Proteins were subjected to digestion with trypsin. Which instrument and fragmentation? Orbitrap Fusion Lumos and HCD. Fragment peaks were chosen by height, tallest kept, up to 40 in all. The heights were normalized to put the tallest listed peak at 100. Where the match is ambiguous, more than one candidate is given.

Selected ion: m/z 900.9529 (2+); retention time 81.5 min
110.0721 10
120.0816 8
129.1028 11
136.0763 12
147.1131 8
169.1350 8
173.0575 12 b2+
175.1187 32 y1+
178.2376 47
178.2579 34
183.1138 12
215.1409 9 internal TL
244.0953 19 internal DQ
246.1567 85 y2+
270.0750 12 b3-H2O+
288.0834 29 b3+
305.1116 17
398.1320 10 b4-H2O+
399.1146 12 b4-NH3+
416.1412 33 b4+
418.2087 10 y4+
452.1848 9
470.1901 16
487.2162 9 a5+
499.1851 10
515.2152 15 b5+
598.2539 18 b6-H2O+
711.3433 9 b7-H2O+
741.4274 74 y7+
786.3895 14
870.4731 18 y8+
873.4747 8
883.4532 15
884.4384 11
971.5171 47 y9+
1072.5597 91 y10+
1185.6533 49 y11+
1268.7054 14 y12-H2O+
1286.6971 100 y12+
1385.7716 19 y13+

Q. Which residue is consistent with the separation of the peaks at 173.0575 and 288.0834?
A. Observed difference: 115.0259. Matching residue: aspartate (D). Residue mass: 115.0269.

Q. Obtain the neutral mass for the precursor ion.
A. That works out to 1799.891 Da: (m/z − 1.00728) × 2.

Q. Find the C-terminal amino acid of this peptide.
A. Arginine (R)

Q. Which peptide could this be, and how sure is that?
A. DGDQVTLTTEPIIGDAR (prob. 0.99)

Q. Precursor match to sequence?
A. Theoretical m/z 900.9523; mass error +0.6 ppm.

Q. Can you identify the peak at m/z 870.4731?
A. Peak m/z 870.4731 -> y8+: the last 8 residues (EPIIGDAR), charge 1+.

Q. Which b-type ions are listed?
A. b2, b3, b4 and b5.